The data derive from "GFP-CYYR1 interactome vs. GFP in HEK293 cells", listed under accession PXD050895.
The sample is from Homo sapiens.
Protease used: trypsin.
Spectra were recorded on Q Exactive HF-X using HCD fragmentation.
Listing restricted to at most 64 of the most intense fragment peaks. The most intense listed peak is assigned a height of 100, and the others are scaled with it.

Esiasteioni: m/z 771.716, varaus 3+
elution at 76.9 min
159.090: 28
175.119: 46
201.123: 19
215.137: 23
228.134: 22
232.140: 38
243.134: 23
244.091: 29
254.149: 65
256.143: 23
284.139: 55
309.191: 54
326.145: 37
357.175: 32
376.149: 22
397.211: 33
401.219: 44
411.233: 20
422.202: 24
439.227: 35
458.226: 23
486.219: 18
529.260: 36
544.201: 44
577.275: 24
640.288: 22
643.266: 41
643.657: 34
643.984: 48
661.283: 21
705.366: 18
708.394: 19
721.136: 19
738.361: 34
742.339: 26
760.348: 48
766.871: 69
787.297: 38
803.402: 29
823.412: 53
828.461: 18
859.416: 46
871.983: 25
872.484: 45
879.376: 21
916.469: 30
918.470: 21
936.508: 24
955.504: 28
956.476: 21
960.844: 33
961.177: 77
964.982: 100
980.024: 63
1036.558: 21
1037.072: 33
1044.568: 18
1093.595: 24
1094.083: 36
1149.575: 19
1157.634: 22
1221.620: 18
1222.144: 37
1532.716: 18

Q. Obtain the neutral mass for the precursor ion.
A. Multiplying (m/z − 1.00728) by 3 gives a neutral mass of 2312.126 Da.

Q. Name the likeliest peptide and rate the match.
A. VGPMPWLGPQTDESIKGLCER
Certainty: 0.99

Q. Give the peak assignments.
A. 159.090 -> imm W; 175.119 -> y1; 254.149 -> b3; 401.219 -> y7-NH3(2+); 577.275 -> y5; 705.366 -> y6; 738.361 -> y13(2+); 766.871 -> y14(2+); 823.412 -> y15(2+); 956.476 -> y17-NH3(2+); 964.982 -> y17(2+)

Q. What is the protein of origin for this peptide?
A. Ferrochelatase, mitochondrial (FECH, P22830), residues 305 to 325.

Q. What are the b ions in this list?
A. b3.